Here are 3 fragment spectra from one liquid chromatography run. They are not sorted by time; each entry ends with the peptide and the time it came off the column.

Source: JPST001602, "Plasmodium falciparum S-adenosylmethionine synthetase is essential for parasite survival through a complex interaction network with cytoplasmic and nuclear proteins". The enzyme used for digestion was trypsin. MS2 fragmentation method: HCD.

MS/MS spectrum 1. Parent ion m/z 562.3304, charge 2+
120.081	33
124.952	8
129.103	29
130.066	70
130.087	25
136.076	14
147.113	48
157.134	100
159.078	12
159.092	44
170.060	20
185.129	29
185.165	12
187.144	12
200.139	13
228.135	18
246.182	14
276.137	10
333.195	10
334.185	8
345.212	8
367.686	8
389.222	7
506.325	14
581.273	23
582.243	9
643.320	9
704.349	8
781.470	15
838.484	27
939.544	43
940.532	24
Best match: ALTGFQFIVK - firm
Ion assignments:
120.081	33	immonium F
124.952	8	n/a
129.103	29	y1-H2O
130.066	70	n/a
130.087	25	y1-NH3
136.076	14	n/a
147.113	48	y1
157.134	100	a2
159.078	12	int TG
159.092	44	n/a
170.060	20	n/a
185.129	29	b2
185.165	12	n/a
187.144	12	n/a
200.139	13	n/a
228.135	18	n/a
246.182	14	y2
276.137	10	int FQ
333.195	10	n/a
334.185	8	n/a
345.212	8	n/a
367.686	8	n/a
389.222	7	int QFI
506.325	14	y4
581.273	23	n/a
582.243	9	n/a
643.320	9	n/a
704.349	8	n/a
781.470	15	y6
838.484	27	y7
939.544	43	y8
940.532	24	n/a
Retention time: 36.0 min

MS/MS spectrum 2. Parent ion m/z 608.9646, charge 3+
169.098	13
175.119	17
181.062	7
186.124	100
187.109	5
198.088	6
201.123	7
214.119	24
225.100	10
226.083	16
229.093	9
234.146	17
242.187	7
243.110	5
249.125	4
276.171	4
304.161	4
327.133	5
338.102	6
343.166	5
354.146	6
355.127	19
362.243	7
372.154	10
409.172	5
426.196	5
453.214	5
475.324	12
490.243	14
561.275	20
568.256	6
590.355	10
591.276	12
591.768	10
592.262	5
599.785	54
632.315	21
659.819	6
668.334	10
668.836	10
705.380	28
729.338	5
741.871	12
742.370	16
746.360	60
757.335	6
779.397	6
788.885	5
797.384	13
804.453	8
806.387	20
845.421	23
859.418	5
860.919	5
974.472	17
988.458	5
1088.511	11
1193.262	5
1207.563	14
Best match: NVEFKC[Carbamidomethyl]ENVDDLKSK - firm
Ion assignments:
169.098	13	n/a
175.119	17	n/a
181.062	7	n/a
186.124	100	a2
187.109	5	n/a
198.088	6	n/a
201.123	7	n/a
214.119	24	b2
225.100	10	n/a
226.083	16	n/a
229.093	9	n/a
234.146	17	y2
242.187	7	n/a
243.110	5	n/a
249.125	4	n/a
276.171	4	n/a
304.161	4	n/a
327.133	5	n/a
338.102	6	n/a
343.166	5	b3
354.146	6	n/a
355.127	19	n/a
362.243	7	y3
372.154	10	n/a
409.172	5	n/a
426.196	5	n/a
453.214	5	n/a
475.324	12	y4
490.243	14	n/a
561.275	20	n/a
568.256	6	n/a
590.355	10	y5
591.276	12	n/a
591.768	10	n/a
592.262	5	n/a
599.785	54	n/a
632.315	21	n/a
659.819	6	y11-NH3^2
668.334	10	y11^2
668.836	10	y11^2 M+1
705.380	28	y6
729.338	5	n/a
741.871	12	y12^2
742.370	16	y12^2 M+1
746.360	60	n/a
757.335	6	n/a
779.397	6	n/a
788.885	5	n/a
797.384	13	y13-H2O^2
804.453	8	y7
806.387	20	y13^2
845.421	23	n/a
859.418	5	n/a
860.919	5	n/a
974.472	17	n/a
988.458	5	n/a
1088.511	11	n/a
1193.262	5	n/a
1207.563	14	y10
Likely also present: QNEVNAAWER, 2+, precursor 608.79. Ions: y1 175.119, b2 243.110, y2 304.161, b3 372.154, y3 490.243, y5 632.315, y6 746.360, y8 974.472, y9 1088.511
Retention time: 20.4 min

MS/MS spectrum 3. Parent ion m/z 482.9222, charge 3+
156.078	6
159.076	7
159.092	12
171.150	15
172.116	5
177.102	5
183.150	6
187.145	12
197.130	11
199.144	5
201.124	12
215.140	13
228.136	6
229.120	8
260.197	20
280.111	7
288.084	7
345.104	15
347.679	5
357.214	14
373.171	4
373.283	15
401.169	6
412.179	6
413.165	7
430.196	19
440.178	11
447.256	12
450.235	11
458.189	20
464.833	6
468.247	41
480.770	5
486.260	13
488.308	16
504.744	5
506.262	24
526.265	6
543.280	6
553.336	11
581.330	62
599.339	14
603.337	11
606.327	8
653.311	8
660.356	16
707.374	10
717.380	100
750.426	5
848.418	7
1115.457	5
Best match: EIKDLMGGDDLIK - firm
Ion assignments:
156.078	6	n/a
159.076	7	n/a
159.092	12	n/a
171.150	15	n/a
172.116	5	n/a
177.102	5	n/a
183.150	6	n/a
187.145	12	y3^2
197.130	11	n/a
199.144	5	n/a
201.124	12	int DL-CO
215.140	13	a2
228.136	6	n/a
229.120	8	int DL
260.197	20	y2
280.111	7	n/a
288.084	7	int GDD
345.104	15	int GGDD
347.679	5	n/a
357.214	14	int IKD
373.171	4	n/a
373.283	15	y3
401.169	6	int GDDL
412.179	6	n/a
413.165	7	n/a
430.196	19	n/a
440.178	11	n/a
447.256	12	n/a
450.235	11	n/a
458.189	20	n/a
464.833	6	n/a
468.247	41	b4-H2O
480.770	5	n/a
486.260	13	b4
488.308	16	y4
504.744	5	n/a
506.262	24	n/a
526.265	6	n/a
543.280	6	n/a
553.336	11	n/a
581.330	62	b5-H2O
599.339	14	b5
603.337	11	y5
606.327	8	n/a
653.311	8	n/a
660.356	16	y6
707.374	10	n/a
717.380	100	y7
750.426	5	n/a
848.418	7	y8
1115.457	5	n/a
Retention time: 29.9 min